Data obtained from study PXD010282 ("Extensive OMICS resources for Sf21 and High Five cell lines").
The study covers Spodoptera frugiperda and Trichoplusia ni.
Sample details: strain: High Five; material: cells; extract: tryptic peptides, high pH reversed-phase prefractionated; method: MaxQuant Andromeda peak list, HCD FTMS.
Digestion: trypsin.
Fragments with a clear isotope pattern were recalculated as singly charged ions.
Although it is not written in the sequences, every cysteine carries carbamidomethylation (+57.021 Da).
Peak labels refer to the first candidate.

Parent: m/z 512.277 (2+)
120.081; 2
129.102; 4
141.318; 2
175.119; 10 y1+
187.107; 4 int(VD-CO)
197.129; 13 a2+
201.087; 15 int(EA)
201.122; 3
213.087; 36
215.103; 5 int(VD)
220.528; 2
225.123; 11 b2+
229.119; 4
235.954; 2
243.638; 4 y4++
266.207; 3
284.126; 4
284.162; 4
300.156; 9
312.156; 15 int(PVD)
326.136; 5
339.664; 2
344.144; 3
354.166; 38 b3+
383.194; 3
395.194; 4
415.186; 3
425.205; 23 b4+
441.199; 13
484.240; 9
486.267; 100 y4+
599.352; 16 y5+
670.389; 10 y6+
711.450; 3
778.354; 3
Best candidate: (-17.03)-QLEALPVDR
Assignment confidence: 98%
Alternatives: none
Mods: cyclisation to pyroglutamate on the N-terminus | Explained intensity: 68% | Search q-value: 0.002 | Protein match: peptidylprolyl isomerase (LOC113493363, A0A7E5VFP1) | Precursor neutral mass: 1022.539 Da | Order taken from the database: Q1-L2, P6-D8